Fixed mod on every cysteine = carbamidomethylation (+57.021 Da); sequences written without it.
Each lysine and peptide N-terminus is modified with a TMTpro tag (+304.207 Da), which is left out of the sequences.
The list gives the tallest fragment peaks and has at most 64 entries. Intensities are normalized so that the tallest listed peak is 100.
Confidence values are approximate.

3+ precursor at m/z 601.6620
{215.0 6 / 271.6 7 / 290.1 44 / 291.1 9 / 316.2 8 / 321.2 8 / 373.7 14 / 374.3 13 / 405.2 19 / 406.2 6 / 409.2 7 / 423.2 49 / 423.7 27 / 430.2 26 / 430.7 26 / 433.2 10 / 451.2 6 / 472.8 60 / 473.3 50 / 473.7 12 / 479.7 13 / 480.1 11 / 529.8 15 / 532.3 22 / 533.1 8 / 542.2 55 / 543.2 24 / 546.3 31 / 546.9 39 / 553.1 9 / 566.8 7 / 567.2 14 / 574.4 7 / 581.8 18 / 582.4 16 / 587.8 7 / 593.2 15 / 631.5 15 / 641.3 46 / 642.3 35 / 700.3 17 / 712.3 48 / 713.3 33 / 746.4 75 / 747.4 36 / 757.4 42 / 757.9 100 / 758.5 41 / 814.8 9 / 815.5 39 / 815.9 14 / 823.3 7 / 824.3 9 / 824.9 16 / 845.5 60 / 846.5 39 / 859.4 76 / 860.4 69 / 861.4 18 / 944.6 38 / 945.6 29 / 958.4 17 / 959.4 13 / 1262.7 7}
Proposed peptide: QVVDVVFAVHDDR
Est. probability: 0.99
Could also be: nothing close
Chemical formula: C74[13C]7H128N20[15N]2O24; Monoisotopic mass: 1801.9647 Da; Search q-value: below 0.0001; Protein's organism: Streptomyces formicae; Observed mass: 1801.964 Da; Order not shown by the fragments: none
Fragment annotation:
271.6 y4++
290.1 y2+
316.2 b3++
321.2 y5++
373.7 b4++
405.2 y3+
406.2 y3+ M+1
430.7 y7++
433.2 b1+
472.8 b6++
479.7 y8++
529.8 y9++
532.3 b2+
542.2 y4+
543.2 y4+ M+1
546.3 b7++
581.8 b8++
631.5 b3+ or b9++
641.3 y5+
700.3 b10++
712.3 y6+
746.4 b4+
747.4 b4+ M+1
757.9 b11++
814.8 b12++
845.5 b5+
846.5 b5+ M+1
859.4 y7+
944.6 b6+
945.6 b6+ M+1
958.4 y8+
959.4 y8+ M+1

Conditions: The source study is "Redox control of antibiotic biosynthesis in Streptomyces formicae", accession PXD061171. Species sampled: Streptomyces formicae. Conditions of this sample: material: whole-cell biomass; medium: SFM agar; time: 5 days growth. Enzyme: trypsin. Recorded with CID fragmentation (instrument: Orbitrap Eclipse). Fragment m/z values are accurate only to about 0.5.